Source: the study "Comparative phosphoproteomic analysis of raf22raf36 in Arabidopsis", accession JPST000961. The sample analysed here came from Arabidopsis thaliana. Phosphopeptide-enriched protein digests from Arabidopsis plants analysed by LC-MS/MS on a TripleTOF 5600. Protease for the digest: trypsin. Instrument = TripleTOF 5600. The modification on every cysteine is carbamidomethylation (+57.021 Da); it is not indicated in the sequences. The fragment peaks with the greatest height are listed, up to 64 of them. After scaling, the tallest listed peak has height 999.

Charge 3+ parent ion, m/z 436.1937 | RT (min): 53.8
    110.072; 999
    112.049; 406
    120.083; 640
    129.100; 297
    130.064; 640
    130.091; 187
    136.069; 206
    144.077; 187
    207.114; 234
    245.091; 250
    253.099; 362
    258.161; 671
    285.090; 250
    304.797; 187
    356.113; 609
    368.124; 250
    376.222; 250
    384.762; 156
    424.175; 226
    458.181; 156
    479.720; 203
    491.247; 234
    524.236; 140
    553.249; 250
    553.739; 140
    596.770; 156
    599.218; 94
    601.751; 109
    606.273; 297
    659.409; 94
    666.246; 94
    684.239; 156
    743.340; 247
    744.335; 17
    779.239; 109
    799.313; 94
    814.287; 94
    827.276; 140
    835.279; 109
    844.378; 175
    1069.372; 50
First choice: NSFNTHDDTQK (99%)
PTMs: none | Calculated monoisotopic mass: 1305.5586 Da | Mass error: +0.5 ppm | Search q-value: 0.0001 | Precursor neutral mass: 1305.559 Da | Order not shown by the fragments: T9-K11
Annotation: 376.222: y(3); 491.247: y(4); 606.273: y(5); 743.340: y(6); 844.378: y(7); 479.720: y(8)++; 553.249: y(9)++; 596.770: y(10)++; 799.313: b(7)-NH3; 368.124: int. HDD; 110.072: imm H; 120.083: imm F